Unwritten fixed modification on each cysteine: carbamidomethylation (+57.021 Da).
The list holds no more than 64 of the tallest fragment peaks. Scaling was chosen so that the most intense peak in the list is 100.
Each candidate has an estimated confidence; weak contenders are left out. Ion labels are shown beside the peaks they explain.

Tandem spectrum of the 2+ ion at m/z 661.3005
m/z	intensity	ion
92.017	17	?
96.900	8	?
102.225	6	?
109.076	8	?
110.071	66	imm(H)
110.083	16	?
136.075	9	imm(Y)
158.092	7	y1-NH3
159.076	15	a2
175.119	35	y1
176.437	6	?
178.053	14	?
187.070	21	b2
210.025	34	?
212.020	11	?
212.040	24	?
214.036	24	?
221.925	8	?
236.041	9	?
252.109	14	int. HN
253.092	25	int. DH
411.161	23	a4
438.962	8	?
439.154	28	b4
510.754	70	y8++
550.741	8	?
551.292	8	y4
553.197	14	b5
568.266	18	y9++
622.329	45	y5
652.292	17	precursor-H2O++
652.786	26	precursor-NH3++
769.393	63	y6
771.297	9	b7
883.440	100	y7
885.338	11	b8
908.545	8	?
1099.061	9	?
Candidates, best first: {"DADHNFANYVR": 0.99}
Elemental formula: C57H80N18O19
Mass error: +1.3 ppm
Explained intensity: 74%
Cleavages seen: 8 of 10
Observed mass: 1320.586 Da
Order taken from the database: D1-A2, Y9-V10

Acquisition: The study covers Leishmania tarentolae and Trypanosoma cruzi cruzi. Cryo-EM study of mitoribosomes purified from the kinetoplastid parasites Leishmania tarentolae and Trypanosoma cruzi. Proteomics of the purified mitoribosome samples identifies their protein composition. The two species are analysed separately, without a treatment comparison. Protease for the digest: trypsin. Note that the instrument was Q Exactive.